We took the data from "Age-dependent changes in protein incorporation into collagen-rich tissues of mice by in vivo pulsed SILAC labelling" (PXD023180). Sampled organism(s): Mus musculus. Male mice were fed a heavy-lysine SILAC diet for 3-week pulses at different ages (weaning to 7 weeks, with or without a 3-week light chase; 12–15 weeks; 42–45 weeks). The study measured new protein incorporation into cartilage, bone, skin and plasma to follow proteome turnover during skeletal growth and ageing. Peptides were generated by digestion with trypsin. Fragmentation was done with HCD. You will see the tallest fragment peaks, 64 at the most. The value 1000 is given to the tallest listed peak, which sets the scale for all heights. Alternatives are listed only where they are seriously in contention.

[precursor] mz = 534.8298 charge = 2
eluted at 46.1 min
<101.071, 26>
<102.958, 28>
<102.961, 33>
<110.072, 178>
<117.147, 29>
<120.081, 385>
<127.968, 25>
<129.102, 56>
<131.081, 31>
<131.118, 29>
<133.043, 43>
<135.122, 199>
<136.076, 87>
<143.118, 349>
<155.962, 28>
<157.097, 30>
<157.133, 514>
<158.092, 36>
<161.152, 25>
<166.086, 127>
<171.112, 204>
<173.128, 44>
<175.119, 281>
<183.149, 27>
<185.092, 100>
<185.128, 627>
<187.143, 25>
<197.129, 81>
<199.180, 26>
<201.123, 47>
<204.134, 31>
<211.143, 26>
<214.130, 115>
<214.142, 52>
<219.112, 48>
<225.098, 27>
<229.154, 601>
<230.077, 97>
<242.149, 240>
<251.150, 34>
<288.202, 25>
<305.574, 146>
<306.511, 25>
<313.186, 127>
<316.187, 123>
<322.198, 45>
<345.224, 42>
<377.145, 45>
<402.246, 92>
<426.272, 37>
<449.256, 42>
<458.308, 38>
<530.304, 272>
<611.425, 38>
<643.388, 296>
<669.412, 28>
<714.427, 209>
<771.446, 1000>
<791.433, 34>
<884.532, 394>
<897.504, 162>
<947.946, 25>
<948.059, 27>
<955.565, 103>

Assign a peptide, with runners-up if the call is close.
LALGALQNIR
Posterior probability: 99%

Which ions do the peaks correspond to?
101.071 is imm. Q, 143.118 is int. LG-CO, 157.133 is a2, 158.092 is y1-NH3, 171.112 is int. LG, 175.119 is y1, 185.128 is b2, 242.149 is int. LQ, 288.202 is y2, 313.186 is int. ALQ, 322.198 is y5++, 402.246 is y3, 426.272 is b5, 530.304 is y4, 643.388 is y5, 714.427 is y6, 771.446 is y7, 884.532 is y8, 955.565 is y9

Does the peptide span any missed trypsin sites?
The peptide contains none.

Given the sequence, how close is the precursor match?
m/z calculated: 534.8298. Resulting error: -0.1 ppm.

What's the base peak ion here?
The peak at m/z 771.446 belongs to y7, i.e. the last 7 residues (GALQNIR), charge 1+.

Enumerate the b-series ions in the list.
b2 and b5.